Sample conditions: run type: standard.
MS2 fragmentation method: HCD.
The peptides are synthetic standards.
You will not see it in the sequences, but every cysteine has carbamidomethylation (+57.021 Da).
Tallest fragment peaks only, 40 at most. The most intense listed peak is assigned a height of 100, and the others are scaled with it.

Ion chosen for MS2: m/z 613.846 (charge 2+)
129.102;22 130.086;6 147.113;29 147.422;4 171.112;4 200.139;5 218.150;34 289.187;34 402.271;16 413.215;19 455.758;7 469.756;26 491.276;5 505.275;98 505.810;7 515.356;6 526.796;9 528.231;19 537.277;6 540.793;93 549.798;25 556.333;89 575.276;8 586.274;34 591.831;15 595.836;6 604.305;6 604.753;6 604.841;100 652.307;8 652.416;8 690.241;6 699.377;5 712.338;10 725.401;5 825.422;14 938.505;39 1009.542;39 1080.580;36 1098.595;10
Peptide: DTTTRHLLAAK
Conf.: firm
Modifications: none
Bonds covered: 8 of 10
Order not shown by the fragments: T3-R5
Ion assignments: 604.841 = parent-H2O^2, 505.275 = b9^2, 540.793 = b10^2, 556.333 = y10^2, 1009.542 = b9, 938.505 = b8, 1080.580 = b10, 218.150 = y2, 289.187 = y3, 147.113 = y1, 469.756 = b8^2, 129.102 = y1-H2O, 413.215 = b7^2, 402.271 = y4, 825.422 = b7, 712.338 = b6, 575.276 = b5, 652.416 = y6, 505.810 = y9^2, 130.086 = y1-NH3, 515.356 = y5, 200.139 = y2-H2O